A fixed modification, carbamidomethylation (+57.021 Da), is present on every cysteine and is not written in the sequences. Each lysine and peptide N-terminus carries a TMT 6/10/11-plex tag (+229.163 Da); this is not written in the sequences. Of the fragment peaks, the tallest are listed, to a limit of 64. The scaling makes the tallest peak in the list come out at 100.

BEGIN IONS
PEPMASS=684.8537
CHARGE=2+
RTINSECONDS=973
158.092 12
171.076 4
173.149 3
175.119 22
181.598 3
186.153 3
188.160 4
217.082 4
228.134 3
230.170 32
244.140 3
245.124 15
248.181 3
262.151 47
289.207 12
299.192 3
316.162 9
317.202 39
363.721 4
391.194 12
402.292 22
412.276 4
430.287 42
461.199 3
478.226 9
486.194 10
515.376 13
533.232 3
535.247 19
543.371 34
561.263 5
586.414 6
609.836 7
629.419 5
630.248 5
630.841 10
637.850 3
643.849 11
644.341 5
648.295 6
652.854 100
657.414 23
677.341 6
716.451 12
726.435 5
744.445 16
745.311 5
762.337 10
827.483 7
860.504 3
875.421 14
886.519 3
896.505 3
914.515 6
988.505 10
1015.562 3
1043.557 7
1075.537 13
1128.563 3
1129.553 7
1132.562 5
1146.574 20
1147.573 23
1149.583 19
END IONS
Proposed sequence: SIINSM(+15.99)SESR (confidence 99%)
PTMs: oxidation on M6; Calculated monoisotopic mass: 1367.6918 Da; Error: +0.8 ppm; Matched intensity: 71%; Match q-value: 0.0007; Source protein: Intraflagellar transport protein 22 homolog (Ift22, Q5FVJ7); Protein positions: 167-176; Precursor neutral mass: 1367.693 Da
Matched peaks: 175.119 [y1], 262.151 [y2], 391.194 [y3], 478.226 [y4], 317.202 [b1], 430.287 [b2], 543.371 [b3], 657.414 [b4], 744.445 [b5], 158.092 [y1-NH3], 244.140 [y2-H2O], 245.124 [y2-NH3], 461.199 [y4-NH3], 561.263 [y5-CH4SO], 648.295 [y6-CH4SO], 762.337 [y7-CH4SO], 875.421 [y8-CH4SO], 988.505 [y9-CH4SO], 412.276 [b2-H2O], 726.435 [b5-H2O], 827.483 [b6-CH4SO], 914.515 [b7-CH4SO], 1043.557 [b8-CH4SO], 289.207 [a1], 402.292 [a2], 515.376 [a3], 629.419 [a4], 716.451 [a5], 652.854 [precursor-CH4SO^2], 217.082 [int(SE)], 228.134 [int(IN)], 230.170 [tag ion]

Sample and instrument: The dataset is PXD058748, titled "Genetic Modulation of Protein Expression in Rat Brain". Sample species: Rattus norvegicus. The sample: material: whole brain. Digestion protease: trypsin. Mass spectrometer Orbitrap Fusion, fragmentation HCD.